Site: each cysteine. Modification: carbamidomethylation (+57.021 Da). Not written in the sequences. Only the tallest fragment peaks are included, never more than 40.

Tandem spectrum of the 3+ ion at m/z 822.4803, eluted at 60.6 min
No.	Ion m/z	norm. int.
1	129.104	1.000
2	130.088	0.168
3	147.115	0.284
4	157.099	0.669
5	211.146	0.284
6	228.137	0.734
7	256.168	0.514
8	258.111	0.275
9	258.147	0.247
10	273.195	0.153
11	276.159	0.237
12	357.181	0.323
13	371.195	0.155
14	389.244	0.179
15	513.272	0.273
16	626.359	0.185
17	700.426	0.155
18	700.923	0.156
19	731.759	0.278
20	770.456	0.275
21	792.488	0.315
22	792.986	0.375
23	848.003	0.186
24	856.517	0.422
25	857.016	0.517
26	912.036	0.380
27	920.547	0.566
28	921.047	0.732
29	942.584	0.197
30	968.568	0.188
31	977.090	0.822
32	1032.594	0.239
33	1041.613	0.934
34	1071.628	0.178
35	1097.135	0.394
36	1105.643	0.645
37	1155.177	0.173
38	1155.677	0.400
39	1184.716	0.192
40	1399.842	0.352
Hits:
1. GVVQELQQAISKLEARLNVLEK (high)
Theoretical neutral mass: 2464.4013 Da; Mass error: +7.2 ppm; Observed mass: 2464.419 Da; Residues whose order the peaks leave open: G1-V2, A9-I10, S11-K12, A15-V19
Peak identities:
a2 129.104
y1-NH3 130.088
y1 147.115
b2 157.099
internal-VQ 228.137
b3 256.168
internal-QE 258.111
y2-H2O 258.147
y2 276.159
internal-VQE 357.181
internal-QEL 371.195
y3 389.244
b5 513.272
b6 626.359
y12++ 700.426
y12++ isotope 700.923
y20+++ 770.456
y14++ 792.488
y14++ isotope 792.986
y15-NH3++ 848.003
y15++ 856.517
y15++ isotope 857.016
y16-NH3++ 912.036
y16++ 920.547
y16++ isotope 921.047
y8 942.584
y17-NH3++ 968.568
y17++ 977.090
y18++ 1041.613
y9 1071.628
y19-NH3++ 1097.135
y19++ 1105.643
y20++ 1155.177
y20++ isotope 1155.677
y10 1184.716
y12 1399.842

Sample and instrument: Sampled organism(s): Homo sapiens. Protease: trypsin. The experiment used HCD for fragmentation.